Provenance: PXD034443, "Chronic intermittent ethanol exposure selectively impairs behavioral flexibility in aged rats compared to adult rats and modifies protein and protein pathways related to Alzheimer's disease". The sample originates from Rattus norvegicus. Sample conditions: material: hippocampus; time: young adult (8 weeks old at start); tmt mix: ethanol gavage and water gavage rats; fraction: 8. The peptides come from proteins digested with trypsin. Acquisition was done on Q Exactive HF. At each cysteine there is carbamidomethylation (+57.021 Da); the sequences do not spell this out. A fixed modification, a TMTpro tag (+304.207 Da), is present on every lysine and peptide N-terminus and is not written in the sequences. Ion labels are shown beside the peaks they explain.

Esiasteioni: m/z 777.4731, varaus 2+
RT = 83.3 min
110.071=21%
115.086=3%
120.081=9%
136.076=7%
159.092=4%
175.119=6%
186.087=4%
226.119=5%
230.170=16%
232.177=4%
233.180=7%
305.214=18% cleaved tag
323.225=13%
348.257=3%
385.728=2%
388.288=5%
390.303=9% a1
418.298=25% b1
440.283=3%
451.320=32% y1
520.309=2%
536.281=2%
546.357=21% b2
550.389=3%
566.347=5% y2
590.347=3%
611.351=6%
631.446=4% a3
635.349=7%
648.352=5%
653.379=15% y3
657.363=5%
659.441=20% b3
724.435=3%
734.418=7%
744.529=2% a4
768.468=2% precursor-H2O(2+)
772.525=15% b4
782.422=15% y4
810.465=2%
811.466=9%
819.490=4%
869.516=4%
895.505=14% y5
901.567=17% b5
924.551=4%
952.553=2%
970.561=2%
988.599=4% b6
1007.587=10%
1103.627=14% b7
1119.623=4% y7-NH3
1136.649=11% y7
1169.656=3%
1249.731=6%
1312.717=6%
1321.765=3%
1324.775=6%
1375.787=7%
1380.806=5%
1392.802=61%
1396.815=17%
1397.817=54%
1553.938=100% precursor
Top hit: LQLLESDK (99%)
PTMs: only the fixed ones; Formula: C57[13C]14H122N12[15N]4O21; Monoisotopic mass: 1552.9322 Da; Precursor error: -0.3 ppm; Backbone bonds with an ion: 7 of 7; Protein match: Poly [ADP-ribose] polymerase 1 (Parp1, P27008); Protein positions: 572-579; Organism: Rattus norvegicus; Measured neutral mass: 1552.932 Da